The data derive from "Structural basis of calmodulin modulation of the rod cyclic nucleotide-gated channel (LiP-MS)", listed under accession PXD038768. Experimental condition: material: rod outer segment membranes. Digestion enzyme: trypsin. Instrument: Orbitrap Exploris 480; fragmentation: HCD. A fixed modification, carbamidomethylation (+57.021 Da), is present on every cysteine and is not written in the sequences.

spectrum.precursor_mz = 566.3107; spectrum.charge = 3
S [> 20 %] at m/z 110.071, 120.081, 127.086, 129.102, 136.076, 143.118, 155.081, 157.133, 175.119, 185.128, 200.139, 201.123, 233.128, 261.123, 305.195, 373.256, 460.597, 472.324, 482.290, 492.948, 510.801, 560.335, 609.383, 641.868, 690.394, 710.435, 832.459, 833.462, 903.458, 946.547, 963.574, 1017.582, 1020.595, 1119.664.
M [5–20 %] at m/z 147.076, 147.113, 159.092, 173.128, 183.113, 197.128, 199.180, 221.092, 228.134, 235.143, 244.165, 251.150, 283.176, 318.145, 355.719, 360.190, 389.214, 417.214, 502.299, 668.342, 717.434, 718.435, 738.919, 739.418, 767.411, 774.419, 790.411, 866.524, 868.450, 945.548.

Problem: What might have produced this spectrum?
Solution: YGPPYVGPGVTHVVVR, probability 0.99

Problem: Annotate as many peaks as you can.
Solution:
| m/z | ion |
|---|---|
| 110.071 | immonium H |
| 127.086 | internal GP-CO |
| 136.076 | immonium Y |
| 155.081 | internal GP |
| 173.128 | internal VT-CO |
| 175.119 | y1 |
| 183.113 | internal VT-H2O |
| 201.123 | internal VT |
| 221.092 | b2 |
| 233.128 | internal PY-CO |
| 261.123 | internal PY |
| 305.195 | y5++ |
| 318.145 | b3 |
| 355.719 | y6++ |
| 360.190 | internal PYV |
| 373.256 | y3 |
| 417.214 | internal PYVG |
| 460.597 | y13+++ |
| 472.324 | y4 |
| 482.290 | y9++ |
| 492.948 | y14+++ |
| 510.801 | y10++ |
| 560.335 | y11++ |
| 609.383 | y5 |
| 641.868 | y12++ |
| 690.394 | y13++ |
| 710.435 | y6 |
| 738.919 | y14++ |
| 739.418 | y14++ isotope |
| 866.524 | y8 |
| 946.547 | y9-NH3 |
| 963.574 | y9 |
| 1020.595 | y10 |
| 1119.664 | y11 |